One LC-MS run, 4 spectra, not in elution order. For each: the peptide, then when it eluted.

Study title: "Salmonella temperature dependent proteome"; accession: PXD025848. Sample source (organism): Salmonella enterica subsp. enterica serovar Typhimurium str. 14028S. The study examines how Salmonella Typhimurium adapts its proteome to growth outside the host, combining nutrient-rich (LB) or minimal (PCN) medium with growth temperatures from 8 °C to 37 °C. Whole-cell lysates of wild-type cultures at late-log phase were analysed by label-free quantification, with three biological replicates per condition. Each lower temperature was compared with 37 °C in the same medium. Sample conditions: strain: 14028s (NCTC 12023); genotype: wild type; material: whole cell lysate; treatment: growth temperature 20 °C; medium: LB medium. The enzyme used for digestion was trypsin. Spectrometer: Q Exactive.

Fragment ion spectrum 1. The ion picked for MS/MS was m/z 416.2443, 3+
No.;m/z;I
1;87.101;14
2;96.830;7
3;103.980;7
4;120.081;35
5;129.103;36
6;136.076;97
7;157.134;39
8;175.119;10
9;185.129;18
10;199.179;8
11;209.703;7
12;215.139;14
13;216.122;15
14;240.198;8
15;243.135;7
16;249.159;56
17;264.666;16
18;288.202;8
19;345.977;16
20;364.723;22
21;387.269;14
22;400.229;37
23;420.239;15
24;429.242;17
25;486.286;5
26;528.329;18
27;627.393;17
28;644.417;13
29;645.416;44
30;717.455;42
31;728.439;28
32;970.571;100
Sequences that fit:
1. YILETVKPQR (confidence 99%)
Annotation: 175.119 [y1], 400.229 [y3], 528.329 [y4], 264.666 [y4²⁺], 627.393 [y5], 728.439 [y6], 364.723 [y6²⁺], 429.242 [y7²⁺], 970.571 [y8], 420.239 [y7-H2O²⁺], 249.159 [a2], 215.139 [internal-LE-CO], 243.135 [internal-LE], 136.076 [imm(Y)]
Retention time: 57.5 min

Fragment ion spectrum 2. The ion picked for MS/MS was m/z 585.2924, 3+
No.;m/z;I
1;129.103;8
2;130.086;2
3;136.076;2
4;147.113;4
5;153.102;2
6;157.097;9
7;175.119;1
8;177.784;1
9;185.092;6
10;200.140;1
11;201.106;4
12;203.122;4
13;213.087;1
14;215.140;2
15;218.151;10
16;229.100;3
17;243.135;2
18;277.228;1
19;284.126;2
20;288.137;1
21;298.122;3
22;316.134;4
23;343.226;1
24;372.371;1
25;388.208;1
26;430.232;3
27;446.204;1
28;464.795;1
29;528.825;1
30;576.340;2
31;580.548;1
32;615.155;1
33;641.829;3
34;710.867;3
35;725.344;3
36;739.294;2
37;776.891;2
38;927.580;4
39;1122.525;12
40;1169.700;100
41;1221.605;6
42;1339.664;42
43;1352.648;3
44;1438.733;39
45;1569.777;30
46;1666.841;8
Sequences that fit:
1. SPMVGTFYRTPSPDAK (confidence 99%)
Annotation: 147.113 [y1], 218.151 [y2], 430.232 [y4], 641.829 [y11²⁺], 1339.664 [y12], 1438.733 [y13], 1569.777 [y14], 1666.841 [y15], 185.092 [b2], 316.134 [b3], 129.103 [y1-H2O], 130.086 [y1-NH3], 200.140 [y2-H2O], 710.867 [y13-H2O²⁺], 776.891 [y14-NH3²⁺], 298.122 [b3-H2O], 157.097 [a2], 288.137 [a3], 201.106 [internal-PM-CO], 213.087 [internal-PD], 229.100 [internal-PM], 284.126 [internal-PDA], 136.076 [imm(Y)]
Retention time: 75.6 min

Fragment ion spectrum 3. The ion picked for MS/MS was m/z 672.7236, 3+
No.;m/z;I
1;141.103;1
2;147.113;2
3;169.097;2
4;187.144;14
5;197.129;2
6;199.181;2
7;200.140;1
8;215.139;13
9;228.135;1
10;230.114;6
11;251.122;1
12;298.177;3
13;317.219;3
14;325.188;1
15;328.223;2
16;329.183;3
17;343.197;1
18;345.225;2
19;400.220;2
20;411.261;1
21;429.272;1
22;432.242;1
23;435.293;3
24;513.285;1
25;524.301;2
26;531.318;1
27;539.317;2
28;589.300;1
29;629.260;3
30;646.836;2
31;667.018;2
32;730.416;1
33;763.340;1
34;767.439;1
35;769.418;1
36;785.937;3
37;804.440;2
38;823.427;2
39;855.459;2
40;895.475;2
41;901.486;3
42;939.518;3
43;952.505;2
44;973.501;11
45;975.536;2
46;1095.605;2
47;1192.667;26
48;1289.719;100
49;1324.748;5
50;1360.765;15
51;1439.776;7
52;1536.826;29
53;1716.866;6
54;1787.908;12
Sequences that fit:
1. TLLTQVAPPGVTAHVVDVAK (confidence 99%)
Annotation: 147.113 [y1], 317.219 [y3], 432.242 [y4], 531.318 [y5], 767.439 [y7], 939.518 [y9], 1095.605 [y11], 1192.667 [y12], 1289.719 [y13], 1360.765 [y14], 730.416 [y15²⁺], 215.139 [b2], 328.223 [b3], 429.272 [b4], 200.140 [y2-H2O], 785.937 [y16-NH3²⁺], 197.129 [b2-H2O], 411.261 [b4-H2O], 539.317 [b5-H2O], 187.144 [a2], 141.103 [internal-AP-CO], 169.097 [internal-AP], 228.135 [internal-QV], 230.114 [internal-TQ], 325.188 [internal-LTQ-H2O], 329.183 [internal-TQV], 343.197 [internal-LTQ], 400.220 [internal-TQVA]
Retention time: 95.9 min

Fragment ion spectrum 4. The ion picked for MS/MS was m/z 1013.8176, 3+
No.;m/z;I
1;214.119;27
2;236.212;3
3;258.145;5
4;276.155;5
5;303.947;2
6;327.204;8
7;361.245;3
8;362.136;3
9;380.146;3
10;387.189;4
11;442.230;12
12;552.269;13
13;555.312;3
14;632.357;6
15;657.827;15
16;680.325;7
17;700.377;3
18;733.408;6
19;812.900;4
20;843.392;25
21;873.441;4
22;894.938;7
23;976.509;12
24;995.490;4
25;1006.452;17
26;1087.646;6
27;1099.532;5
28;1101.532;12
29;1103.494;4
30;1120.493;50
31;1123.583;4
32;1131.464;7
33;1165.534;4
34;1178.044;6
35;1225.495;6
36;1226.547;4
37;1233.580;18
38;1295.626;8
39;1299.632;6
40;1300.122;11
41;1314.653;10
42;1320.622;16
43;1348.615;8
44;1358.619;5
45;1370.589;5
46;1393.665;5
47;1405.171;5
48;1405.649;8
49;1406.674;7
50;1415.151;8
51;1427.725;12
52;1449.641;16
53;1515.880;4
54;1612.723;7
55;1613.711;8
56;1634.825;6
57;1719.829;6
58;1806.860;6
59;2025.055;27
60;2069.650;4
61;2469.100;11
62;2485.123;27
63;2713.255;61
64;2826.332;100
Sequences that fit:
1. NVIDIMQTRNELYESINYYQFEEK (confidence 99%)
Annotation: 276.155 [y2], 552.269 [y4], 680.325 [y5], 843.392 [y6], 1006.452 [y7], 1120.493 [y8], 1233.580 [y9], 1320.622 [y10], 1449.641 [y11], 1612.723 [y12], 2485.123 [y19], 1299.632 [y20²⁺], 2713.255 [y21], 2826.332 [y22], 214.119 [b2], 327.204 [b3], 442.230 [b4], 555.312 [b5], 1314.653 [b11], 657.827 [b11²⁺], 1427.725 [b12], 1719.829 [b14], 1806.860 [b15], 258.145 [y2-H2O], 387.189 [y3-H2O], 1348.615 [y21-NH3²⁺], 1405.171 [y22-NH3²⁺], 894.938 [b15-H2O²⁺], 362.136 [internal-YES-H2O], 380.146 [internal-YES]
Retention time: 118.3 min